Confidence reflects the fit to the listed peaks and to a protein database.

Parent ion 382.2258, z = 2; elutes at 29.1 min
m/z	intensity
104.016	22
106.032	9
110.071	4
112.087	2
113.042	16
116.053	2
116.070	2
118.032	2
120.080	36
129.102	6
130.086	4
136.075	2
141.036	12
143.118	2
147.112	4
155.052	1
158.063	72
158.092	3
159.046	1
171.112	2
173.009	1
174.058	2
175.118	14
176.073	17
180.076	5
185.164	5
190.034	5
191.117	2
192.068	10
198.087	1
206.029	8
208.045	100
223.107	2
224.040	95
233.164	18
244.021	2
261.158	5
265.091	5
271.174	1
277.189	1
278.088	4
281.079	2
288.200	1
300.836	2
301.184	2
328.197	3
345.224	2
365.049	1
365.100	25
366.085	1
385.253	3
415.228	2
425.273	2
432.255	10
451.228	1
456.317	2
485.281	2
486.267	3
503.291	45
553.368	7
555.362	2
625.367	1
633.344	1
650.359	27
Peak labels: [(175.118, "y1 +R"), (288.200, "y2 +L"), (345.224, "y3 +G"), (432.255, "y4 +S"), (503.291, "y5 +A"), (650.359, "y6 +F"), (261.158, "b2 +IF"), (158.092, "y1-NH3"), (271.174, "y2-NH3"), (328.197, "y3-NH3"), (415.228, "y4-NH3"), (485.281, "y5-H2O"), (486.267, "y5-NH3"), (233.164, "a2"), (112.087, "immonium R-NH3"), (120.080, "immonium F")]
Possible identities:
1. IFASGLR | 99%
Mods: none; Calculated mass: 762.4388 Da; Intensity explained: 27%; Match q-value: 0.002; Observed mass: 762.437 Da

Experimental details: Proteins were subjected to digestion with trypsin. Instrument for these spectra: Q Exactive HF.